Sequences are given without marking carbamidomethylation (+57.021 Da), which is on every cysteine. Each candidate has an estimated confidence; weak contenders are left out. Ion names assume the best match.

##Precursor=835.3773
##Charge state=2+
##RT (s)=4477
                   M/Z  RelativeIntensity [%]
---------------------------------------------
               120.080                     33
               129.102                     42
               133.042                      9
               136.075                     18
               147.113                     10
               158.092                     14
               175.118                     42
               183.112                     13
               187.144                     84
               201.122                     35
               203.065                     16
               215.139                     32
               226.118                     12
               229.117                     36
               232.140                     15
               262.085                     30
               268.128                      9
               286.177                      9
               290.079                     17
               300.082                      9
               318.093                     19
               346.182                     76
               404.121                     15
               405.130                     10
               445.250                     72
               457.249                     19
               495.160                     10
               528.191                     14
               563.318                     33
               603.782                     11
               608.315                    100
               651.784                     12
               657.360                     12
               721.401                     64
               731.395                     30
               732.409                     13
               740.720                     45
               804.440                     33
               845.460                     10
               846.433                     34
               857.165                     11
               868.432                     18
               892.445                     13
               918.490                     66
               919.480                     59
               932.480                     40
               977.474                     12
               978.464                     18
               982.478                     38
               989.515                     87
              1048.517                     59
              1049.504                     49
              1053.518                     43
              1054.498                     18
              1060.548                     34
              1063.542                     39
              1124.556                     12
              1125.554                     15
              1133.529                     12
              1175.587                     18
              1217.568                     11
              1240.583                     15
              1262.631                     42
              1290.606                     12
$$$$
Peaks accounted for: y1+ +R 175.118, y2+ +G 232.140, y3+ +N 346.182, y4+ +V 445.250, y5+ +Y 608.315, y6+ +L 721.401, y7+ +M[Oxidation] 868.432, y8+ +N 982.478, y9+ +A 1053.518, y10+ +A 1124.556, b2+ +LD 229.117, y1-NH3+ 158.092, y7-CH4SO+ 804.440, y9-CH4SO+ 989.515, y10-CH4SO+ 1060.548, y11-CH4SO+ 1175.587, y12-CH4SO+ 1290.606, b5-H2O+ 528.191, a2+ 201.122, int(DSD-H2O) 300.082, int(DSD) 318.093, immonium Y 136.075, y10+ isotope 1125.554
Proposed peptide: LDSDDAANM[Oxidation]LYVNGR
Chance of being right: 0.99
Chemical formula: C68H108N20O27S; Monoisotopic mass: 1668.7413 Da; Matched intensity: 44%; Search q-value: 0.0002; Protein match: DDAH (MEDL_20043, A0A8S3RFL5); Species: Mytilus edulis; Measured neutral mass: 1668.740 Da

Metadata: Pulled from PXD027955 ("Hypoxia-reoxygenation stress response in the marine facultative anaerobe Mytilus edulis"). Biological source: Mytilus edulis. Sample conditions: material: digestive gland mitochondria; extract: phosphoprotein enrichment; treatment: hypoxia-reoxygenation (10 min anoxia, 15 min reoxygenation). The protein sample was treated with trypsin for digestion. Data were collected on Q Exactive.